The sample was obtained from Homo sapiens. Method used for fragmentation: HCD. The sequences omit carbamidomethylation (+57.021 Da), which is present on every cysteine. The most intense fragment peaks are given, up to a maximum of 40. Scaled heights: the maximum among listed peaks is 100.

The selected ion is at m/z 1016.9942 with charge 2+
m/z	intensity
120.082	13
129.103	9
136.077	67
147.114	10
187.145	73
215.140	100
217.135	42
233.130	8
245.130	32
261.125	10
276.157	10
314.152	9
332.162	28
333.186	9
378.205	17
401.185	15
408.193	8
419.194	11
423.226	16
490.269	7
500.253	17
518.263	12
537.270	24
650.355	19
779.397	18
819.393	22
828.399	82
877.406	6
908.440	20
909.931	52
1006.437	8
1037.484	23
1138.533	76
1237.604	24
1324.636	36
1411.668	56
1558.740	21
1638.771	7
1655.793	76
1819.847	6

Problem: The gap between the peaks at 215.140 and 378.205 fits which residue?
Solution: Peak-to-peak difference 163.065; matches tyrosine (Y), residue mass 163.063.

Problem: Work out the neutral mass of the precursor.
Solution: 2031.974 Da = 2 × (m/z − 1.00728).

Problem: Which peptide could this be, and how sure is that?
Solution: TLYPFSSVTEEELNFEK, probability 0.99

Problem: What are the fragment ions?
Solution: 120.082: imm(F); 129.103: y1-H2O; 136.077: imm(Y); 147.114: y1; 187.145: a2; 215.140: b2; 217.135: int(PF-CO); 233.130: int(YP-CO); 245.130: int(PF); 261.125: int(YP); 276.157: y2; 314.152: int(PFS-H2O); 332.162: int(PFS); 378.205: b3; 408.193: int(YPF); 419.194: int(PFSS); 423.226: y3; 518.263: int(PFSSV); 537.270: y4; 650.355: y5; 779.397: y6; 819.393: y14-H2O 2+; 828.399: y14 2+; 908.440: y7; 909.931: y15 2+; 1037.484: y8; 1138.533: y9; 1237.604: y10; 1324.636: y11; 1411.668: y12; 1558.740: y13; 1638.771: y14-NH3; 1655.793: y14